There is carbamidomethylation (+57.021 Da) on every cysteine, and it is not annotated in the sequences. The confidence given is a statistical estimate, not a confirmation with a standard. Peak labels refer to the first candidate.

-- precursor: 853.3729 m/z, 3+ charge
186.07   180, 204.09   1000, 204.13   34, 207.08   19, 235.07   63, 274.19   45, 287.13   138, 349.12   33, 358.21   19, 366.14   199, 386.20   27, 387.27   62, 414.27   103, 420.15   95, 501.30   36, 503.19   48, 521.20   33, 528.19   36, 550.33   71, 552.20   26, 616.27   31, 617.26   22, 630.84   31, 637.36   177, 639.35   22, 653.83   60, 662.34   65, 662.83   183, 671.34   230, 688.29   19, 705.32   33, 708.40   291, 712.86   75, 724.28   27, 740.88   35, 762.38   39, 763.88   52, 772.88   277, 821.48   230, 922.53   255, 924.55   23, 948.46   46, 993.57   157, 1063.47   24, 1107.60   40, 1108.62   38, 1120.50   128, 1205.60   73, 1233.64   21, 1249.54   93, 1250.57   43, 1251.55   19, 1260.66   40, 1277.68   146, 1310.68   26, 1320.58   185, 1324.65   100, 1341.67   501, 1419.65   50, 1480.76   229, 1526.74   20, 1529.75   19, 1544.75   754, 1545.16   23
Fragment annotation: HexNAc-H2O at 186.07; HexNAc at 204.09; a2 at 207.08; b2 at 235.07; y2 at 274.19; NAT internal at 287.13; b3 at 349.12; HexHexNAc at 366.14; y3 at 387.27; b4 at 420.15; b5-H2O at 503.19; b5 at 521.20; Hex2HexNAc at 528.19; y4 at 550.33; b6-H2O at 616.27; b6-NH3 at 617.26; y5 at 637.36; Y0++ at 671.34; b7-NH3 at 688.29; b7 at 705.32; y6 at 708.40; Y1++ at 772.88; y7 at 821.48; y8 at 922.53; y9 at 993.57; y10 at 1107.60; Y0 at 1341.67; Y1 at 1544.75
Sequence: M(+15.99)SN(+1216.42)ATLASYIVR
Reliability: probable
Modified residues: oxidation on M1 and an N-glycan of composition HexNAc2Hex5 on N3
Explained intensity: 70%
Cleavages seen: 9 of 11
Measured neutral mass: 2557.097 Da
Order taken from the database: M1-S2, V11-R12

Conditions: The protease here was trypsin. The peptide ions were fragmented by HCD; the mass spectrometer was Q Exactive.